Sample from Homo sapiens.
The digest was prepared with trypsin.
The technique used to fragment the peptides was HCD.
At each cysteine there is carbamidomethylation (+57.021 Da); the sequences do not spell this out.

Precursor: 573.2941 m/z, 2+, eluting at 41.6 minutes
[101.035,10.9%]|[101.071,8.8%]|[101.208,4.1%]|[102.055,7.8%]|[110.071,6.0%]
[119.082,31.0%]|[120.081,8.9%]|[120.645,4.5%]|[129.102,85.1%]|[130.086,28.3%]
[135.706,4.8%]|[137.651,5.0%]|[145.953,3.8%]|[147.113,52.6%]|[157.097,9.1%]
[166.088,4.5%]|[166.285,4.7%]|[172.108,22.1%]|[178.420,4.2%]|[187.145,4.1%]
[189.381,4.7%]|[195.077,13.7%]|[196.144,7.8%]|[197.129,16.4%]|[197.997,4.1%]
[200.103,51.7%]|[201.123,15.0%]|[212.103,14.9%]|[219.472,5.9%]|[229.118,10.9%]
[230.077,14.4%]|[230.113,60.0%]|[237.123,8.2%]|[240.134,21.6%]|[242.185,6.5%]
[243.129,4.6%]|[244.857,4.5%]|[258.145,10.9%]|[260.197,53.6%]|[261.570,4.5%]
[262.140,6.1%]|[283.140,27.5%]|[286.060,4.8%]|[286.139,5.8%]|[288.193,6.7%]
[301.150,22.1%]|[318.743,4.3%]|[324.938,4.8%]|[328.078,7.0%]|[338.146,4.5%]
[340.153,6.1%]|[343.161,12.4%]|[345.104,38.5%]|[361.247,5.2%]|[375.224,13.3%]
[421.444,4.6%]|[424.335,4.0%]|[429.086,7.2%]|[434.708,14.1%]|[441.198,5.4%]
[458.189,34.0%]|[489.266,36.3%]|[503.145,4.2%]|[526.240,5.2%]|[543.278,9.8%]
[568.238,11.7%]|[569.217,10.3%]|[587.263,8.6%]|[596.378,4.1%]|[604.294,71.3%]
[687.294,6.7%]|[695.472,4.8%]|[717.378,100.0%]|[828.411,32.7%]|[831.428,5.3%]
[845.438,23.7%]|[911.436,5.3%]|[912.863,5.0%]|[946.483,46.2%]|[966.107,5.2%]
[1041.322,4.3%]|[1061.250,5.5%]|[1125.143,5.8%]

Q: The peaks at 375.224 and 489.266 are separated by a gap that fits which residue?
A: The two peaks differ by 114.042; this matches asparagine (N), residue mass 114.043.

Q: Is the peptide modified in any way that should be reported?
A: Affirmative: carbamylation on the N-terminus.

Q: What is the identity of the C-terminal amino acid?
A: Lysine, written K.

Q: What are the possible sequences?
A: [Carbamyl]-GVTQIDNDLK (99%)

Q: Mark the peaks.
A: 101.035 b1 | 101.071 immonium Q | 129.102 y1-18 | 130.086 y1-17 | 147.113 y1 | 172.108 a2 | 200.103 b2 | 201.123 internal VT | 212.103 internal TQ-18 | 229.118 internal ID | 230.077 internal DN | 230.113 internal TQ | 242.185 y2-18 | 260.197 y2 | 283.140 b3-18 | 301.150 b3 | 343.161 internal IDN | 345.104 internal DND | 375.224 y3 | 458.189 internal IDND | 489.266 y4 | 587.263 y5-17 | 604.294 y5 | 717.378 y6 | 828.411 y7-17 | 845.438 y7 | 946.483 y8

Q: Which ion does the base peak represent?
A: m/z 717.378 represents y6, namely the last 6 residues (IDNDLK), charge 1+.